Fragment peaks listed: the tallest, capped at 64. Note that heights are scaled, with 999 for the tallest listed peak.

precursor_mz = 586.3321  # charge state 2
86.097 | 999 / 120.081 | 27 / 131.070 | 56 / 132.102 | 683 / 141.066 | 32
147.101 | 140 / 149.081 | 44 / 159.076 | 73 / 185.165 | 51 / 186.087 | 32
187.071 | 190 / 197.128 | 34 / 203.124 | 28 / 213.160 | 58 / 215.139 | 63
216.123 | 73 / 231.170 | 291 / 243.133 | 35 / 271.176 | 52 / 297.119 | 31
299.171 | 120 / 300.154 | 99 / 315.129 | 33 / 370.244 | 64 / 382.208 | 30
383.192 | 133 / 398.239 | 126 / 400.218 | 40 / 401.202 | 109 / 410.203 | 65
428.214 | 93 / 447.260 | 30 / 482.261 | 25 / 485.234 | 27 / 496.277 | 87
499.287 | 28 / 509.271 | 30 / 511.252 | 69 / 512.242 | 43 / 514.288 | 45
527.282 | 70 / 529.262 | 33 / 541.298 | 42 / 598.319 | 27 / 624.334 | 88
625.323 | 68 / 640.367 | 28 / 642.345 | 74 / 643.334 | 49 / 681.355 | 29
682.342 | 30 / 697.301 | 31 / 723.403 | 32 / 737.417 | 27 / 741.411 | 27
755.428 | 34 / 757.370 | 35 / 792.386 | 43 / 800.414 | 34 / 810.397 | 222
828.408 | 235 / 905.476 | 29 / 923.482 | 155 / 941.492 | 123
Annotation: imm L/I (86.097), y1 (132.102), a2 (159.076), int(GGA) (186.087), b2 (187.071), int(LT-H2O) (197.128), y2-H2O (213.160), int(LT) (215.139), y2 (231.170), int(EL) (243.133), int(GGAL) (299.171), b3 (300.154), int(EGGA) (315.129), b4-H2O (383.192), b4 (401.202), b5-H2O (496.277), b5 (514.288), b6-H2O (625.323), y7-H2O (640.367), b6 (643.334), b7-H2O (682.342), b8 (757.370), a9 (800.414), b9-H2O (810.397), b9 (828.408), b10-H2O (923.482), b10 (941.492)
Match: GELTLEGGALVL
Confidence in the match: 99%
Elemental formula: C52H90N12O18; Error: +0.0 ppm; Cleavages seen: 9 of 11; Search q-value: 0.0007; From protein: DNA replication licensing factor MCM7 (MCM7, P33993); Taxon: Homo sapiens; Residues the ladder does not order: G1-E2

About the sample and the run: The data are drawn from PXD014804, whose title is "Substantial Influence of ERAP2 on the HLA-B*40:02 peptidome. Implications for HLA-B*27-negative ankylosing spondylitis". The origin of the sample is Homo sapiens. The study asks how the aminopeptidase ERAP2 shapes the peptide repertoire presented by HLA-B*40:02, an MHC class I allele linked to ankylosing spondylitis. HLA-B*40:02-bound peptides from wild-type and CRISPR ERAP2-knockout C1R-B*40:02 transfectant cells were compared by label-free quantitative LC-MS/MS, with three independent preparations per cell line. Experimental condition: strain: HMy2.C1R transfected with HLA-B*40:02; material: B lymphoblastoid cells; extract: HLA class I-bound peptides (W6/32 immunoaffinity, acid elution). The spectra come from peptides that were not subjected to protease digestion. For these measurements the instrument was Q Exactive and fragmentation was done by HCD.